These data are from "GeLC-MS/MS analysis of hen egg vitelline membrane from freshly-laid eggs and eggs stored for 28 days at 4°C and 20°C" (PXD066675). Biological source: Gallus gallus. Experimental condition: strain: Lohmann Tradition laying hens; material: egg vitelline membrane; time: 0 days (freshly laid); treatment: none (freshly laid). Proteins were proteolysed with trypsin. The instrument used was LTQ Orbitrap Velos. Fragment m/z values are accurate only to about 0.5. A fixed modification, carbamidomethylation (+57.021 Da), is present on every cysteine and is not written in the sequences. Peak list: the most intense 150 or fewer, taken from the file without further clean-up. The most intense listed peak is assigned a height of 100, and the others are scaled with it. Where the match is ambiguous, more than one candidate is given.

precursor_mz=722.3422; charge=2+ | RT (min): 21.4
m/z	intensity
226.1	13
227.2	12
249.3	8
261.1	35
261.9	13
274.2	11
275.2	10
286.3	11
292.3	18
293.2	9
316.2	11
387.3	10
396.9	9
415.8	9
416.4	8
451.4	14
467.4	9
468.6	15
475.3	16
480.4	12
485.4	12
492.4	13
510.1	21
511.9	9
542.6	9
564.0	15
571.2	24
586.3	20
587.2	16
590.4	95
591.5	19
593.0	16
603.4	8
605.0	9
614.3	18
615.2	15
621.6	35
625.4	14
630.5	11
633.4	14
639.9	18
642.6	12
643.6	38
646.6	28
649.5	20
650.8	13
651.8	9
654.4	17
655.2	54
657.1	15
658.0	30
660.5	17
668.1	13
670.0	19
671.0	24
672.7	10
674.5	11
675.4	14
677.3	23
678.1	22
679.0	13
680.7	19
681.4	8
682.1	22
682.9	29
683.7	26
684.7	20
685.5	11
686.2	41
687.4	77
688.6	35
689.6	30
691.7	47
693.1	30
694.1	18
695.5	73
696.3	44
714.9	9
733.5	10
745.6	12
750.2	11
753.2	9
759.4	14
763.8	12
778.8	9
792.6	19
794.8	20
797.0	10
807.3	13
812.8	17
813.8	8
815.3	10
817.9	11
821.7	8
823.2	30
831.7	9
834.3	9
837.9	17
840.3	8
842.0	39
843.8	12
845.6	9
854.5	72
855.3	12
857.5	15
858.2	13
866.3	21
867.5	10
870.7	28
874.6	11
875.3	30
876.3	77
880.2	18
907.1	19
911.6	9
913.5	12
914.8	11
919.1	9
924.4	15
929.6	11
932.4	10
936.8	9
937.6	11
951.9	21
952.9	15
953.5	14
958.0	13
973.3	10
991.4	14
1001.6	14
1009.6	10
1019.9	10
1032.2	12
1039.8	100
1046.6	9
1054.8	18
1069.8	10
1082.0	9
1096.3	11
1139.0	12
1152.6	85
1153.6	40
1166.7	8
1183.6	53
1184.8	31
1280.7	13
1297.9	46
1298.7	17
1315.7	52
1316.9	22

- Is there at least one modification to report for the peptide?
  No, none to report.

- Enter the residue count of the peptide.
  A total of 12 residues.

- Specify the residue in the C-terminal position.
  The residue is lysine (K).

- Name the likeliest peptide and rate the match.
  KYISCSDSLENK
Match confidence: 99%

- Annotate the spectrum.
  y2 261.1
b2-H2O 274.2
b2 292.3
b3-H2O 387.3
b4-NH3 475.3
b4 492.4
y5 590.4
y5 isotope 591.5
b7 854.5
b7 isotope 855.3
b8-NH3 924.4
y9 1039.8
y10 1152.6
y10 isotope 1153.6
b10 1183.6
b11 1297.9
b11 isotope 1298.7
y11 1315.7
y11 isotope 1316.9